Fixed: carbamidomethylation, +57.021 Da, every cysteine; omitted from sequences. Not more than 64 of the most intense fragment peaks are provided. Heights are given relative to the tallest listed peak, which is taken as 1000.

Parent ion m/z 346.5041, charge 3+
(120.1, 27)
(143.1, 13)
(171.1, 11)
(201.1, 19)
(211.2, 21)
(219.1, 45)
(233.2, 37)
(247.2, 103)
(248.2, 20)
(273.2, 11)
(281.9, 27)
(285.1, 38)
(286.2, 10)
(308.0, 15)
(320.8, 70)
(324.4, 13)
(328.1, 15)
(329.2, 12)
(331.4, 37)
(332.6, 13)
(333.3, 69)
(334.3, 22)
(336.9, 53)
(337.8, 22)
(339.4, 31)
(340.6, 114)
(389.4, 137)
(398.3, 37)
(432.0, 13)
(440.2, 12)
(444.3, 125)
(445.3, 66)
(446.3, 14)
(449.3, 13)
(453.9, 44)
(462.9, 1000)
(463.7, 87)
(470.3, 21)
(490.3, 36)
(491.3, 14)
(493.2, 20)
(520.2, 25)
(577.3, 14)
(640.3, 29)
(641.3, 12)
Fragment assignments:
120.1: Imm-F
233.2: a2
247.2: y4^2
320.8: y5^2
333.3: y3
340.6: prec-H2O^3
389.4: y6^2
398.3: b3
462.9: y7^2
493.2: y4
640.3: y5
641.3: y5 M+1
Candidate: LFHFCGTR
How sure: 99%
Calculated mass: 1036.4913 Da | Explained intensity: 64% | Neutral mass: 1036.490 Da | Order taken from the database: G6-R8

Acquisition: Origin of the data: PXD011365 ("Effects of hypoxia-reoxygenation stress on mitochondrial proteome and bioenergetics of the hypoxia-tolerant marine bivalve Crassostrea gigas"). The specimen is from Magallana gigas. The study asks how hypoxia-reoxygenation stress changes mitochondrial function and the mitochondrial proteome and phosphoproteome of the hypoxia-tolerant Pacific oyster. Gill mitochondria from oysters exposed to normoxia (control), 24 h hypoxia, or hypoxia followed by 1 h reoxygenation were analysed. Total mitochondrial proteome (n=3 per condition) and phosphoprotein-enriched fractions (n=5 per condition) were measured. The sample: material: gill mitochondria; extract: phosphoprotein-enriched mitochondrial proteins. Proteolysis was carried out with trypsin. Expect fragment mass errors of up to 0.5 m/z.